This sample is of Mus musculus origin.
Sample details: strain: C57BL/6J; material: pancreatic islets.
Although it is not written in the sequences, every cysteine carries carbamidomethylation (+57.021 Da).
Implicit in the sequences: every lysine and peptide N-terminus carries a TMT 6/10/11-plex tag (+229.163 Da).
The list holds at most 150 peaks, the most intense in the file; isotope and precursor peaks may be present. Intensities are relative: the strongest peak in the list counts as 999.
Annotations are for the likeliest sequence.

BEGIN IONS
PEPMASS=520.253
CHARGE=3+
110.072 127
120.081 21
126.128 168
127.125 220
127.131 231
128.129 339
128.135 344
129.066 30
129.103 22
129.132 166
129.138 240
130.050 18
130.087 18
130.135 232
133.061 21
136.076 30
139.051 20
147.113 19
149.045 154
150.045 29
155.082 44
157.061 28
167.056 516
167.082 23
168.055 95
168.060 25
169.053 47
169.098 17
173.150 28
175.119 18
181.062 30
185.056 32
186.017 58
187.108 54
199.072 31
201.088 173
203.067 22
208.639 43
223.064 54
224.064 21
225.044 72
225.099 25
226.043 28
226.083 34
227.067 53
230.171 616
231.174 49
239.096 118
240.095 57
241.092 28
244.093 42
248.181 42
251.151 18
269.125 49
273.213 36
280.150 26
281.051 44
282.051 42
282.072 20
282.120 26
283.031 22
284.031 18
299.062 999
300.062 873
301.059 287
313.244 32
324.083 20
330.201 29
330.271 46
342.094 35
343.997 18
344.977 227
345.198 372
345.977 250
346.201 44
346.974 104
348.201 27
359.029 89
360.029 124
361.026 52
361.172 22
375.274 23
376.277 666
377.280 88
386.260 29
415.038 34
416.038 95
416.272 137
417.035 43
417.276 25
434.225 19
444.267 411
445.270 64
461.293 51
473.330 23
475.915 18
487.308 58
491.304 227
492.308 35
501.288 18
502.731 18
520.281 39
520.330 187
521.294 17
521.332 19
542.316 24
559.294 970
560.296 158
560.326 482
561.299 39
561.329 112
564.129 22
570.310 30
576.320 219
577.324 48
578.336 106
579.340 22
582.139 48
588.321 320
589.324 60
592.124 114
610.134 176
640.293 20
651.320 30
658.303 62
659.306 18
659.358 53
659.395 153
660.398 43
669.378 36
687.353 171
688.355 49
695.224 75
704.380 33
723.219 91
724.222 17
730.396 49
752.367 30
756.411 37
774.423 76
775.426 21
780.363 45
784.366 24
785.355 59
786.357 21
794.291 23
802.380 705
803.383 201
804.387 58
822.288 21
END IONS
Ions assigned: y1 +K (376.277), y2 +D (491.304), y3 +S[+79.9663] (658.303), b1 +D (345.198), b2 +V (444.267), b3 +D (559.294), b4 +Q (687.353), b5 +D (802.380), y3-H3PO4 (560.326), y3-H2O (640.293), y4-H3PO4 (659.395), y4-H3PO4++ (330.201), y5-H3PO4 (774.423), b5-H2O (784.366), b5-NH3 (785.355), a2 (416.272), a4 (659.358), intact tag (230.171), reporter (126.128), reporter (127.125), reporter (127.131), reporter (128.129), reporter (128.135), reporter (129.132), reporter (129.138), reporter (130.135), intact tag M+1 (231.174), b1 M+1 (346.201), y1 M+1 (377.280), a2 M+1 (417.276), b2 M+1 (445.270), y2 M+1 (492.308), b3 M+1 (560.296), b3 M+2 (561.299), y3-H3PO4 M+1 (561.329), y3 M+1 (659.306), y4-H3PO4 M+1 (660.398), b4 M+1 (688.355), y5-H3PO4 M+1 (775.426), b5-NH3 M+1 (786.357), b5 M+1 (803.383), b5 M+2 (804.387)
Peptide candidates:
  DVDQDVS[+79.9663]DK: confident, 99%
PTMs: phosphorylation on S7 | Molecular formula: C56[13C]8H106N13[15N]2O27P | Protein match: 17S U2 SnRNP complex component HTATSF1 (Htatsf1, Q8BGC0) | Position in protein: 572-580 | Order not fixed by the main ion series: none